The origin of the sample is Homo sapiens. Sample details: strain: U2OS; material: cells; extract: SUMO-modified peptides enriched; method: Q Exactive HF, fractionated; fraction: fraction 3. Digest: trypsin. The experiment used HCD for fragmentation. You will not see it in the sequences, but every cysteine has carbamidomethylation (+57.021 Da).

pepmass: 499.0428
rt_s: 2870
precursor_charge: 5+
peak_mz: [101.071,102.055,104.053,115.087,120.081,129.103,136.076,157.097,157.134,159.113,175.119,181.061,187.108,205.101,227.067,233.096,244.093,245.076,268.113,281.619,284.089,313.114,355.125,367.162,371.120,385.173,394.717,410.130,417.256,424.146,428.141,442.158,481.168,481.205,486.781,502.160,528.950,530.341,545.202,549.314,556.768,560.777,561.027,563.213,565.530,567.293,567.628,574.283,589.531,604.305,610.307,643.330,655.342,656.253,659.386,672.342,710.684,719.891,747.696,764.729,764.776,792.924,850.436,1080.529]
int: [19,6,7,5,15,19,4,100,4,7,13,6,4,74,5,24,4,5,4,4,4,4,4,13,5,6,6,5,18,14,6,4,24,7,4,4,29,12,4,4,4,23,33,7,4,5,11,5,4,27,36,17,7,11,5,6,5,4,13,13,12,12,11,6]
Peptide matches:
* TMQDSVEDFKTKYEEEINKR selected as M+1 | strong
Elemental formula: C106H168N28O39S; Monoisotopic mass: 2489.1744 Da; Intensity explained: 49%; Backbone bonds with an ion: 14 of 19; Protein match: Keratin, type II cytoskeletal 4 (KRT4, P19013); Organism: Homo sapiens; Measured neutral mass: 2490.178 Da (M+1 peak); Order not shown by the fragments: T1-M2, F9-K10, T11-K12, Y13-E14, N18-K19
Interpreted peaks: 175.119 y1+, 417.256 y3+, 530.341 y4+, 659.386 y5+, 394.717 y6++, 1080.529 y8+, 655.342 y10++, 792.924 y12++, 528.950 y12+++, 850.436 y13++, 567.293 y13+++, 610.307 y14+++, 643.330 y15+++, 672.342 y16+++, 710.684 y17+++, 233.096 b2+, 563.213 b5+, 545.202 b5-H2O+, 205.101 a2+, 159.113 SV-CO internal, 187.108 SV internal, 227.067 ED-H2O internal, 244.093 QD internal, 245.076 ED internal, 101.071 imm. Q, 102.055 imm. E, 104.053 imm. M, 120.081 imm. F, 136.076 imm. Y, 567.628 y13+++ isotope